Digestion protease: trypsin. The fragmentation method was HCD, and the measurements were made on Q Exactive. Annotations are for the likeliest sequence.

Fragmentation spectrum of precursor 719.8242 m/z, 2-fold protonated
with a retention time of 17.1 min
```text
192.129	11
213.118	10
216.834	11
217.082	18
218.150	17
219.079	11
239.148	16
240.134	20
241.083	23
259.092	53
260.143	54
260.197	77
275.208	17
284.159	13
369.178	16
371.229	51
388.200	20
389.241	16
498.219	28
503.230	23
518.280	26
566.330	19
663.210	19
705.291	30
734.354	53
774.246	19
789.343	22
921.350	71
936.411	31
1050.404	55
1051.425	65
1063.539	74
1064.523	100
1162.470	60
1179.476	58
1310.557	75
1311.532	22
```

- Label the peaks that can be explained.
  y2 +IK 260.197
y3 +E 389.241
y4 +E 518.280
y6 +SE 734.354
y8 +SD 936.411
y9 +D 1051.425
y11 +MQ 1310.557
b2 +KM 260.143
b3 +Q 388.200
b4 +D 503.230
b6 +SD 705.291
b8 +SE 921.350
b9 +E 1050.404
y3-H2O 371.229
y10-NH3 1162.470
int. SE 217.082
int. EE-H2O 241.083
int. EE 259.092

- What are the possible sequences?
  KMQDSDSEEEIK
Conf.: confident

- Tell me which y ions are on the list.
  y2, y3, y4, y6, y8, y9 and y11.

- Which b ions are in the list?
  b2, b3, b4, b6, b8 and b9.